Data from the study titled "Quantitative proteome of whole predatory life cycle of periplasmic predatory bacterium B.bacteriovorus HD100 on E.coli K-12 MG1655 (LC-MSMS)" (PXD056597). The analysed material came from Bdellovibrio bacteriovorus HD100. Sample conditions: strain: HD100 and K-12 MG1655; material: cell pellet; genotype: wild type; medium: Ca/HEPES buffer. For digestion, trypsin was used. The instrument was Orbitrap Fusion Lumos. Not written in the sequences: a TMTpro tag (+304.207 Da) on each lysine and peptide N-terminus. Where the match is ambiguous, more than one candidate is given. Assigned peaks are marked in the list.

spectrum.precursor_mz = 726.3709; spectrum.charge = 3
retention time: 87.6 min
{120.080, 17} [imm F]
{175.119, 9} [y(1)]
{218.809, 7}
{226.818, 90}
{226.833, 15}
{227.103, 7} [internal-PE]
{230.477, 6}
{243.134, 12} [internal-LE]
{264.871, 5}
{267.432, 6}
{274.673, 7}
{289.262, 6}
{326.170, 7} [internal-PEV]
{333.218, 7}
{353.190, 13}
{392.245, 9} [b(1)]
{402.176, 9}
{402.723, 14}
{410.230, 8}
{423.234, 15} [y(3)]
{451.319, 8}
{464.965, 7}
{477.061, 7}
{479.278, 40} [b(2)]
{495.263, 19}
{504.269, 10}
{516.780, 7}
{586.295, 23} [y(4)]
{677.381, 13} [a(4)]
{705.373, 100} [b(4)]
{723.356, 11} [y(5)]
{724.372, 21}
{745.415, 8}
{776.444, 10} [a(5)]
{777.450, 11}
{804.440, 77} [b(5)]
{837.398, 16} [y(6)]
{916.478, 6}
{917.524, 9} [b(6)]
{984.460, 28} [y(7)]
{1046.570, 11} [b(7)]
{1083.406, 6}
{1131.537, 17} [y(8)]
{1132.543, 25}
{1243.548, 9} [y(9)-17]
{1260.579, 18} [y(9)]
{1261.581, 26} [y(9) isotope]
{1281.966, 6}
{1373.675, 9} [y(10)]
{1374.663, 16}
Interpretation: SSPEVLEFFNHYFTR (prob. 99%)
Theoretical neutral mass: 2176.0914 Da
Mass error: -0.2 ppm
Bonds covered: 12 of 14
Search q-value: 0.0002
Source protein: DNA 3'-5' helicase (Bd3139, Q6MIL6)
Location: 390-404
Neutral mass: 2176.091 Da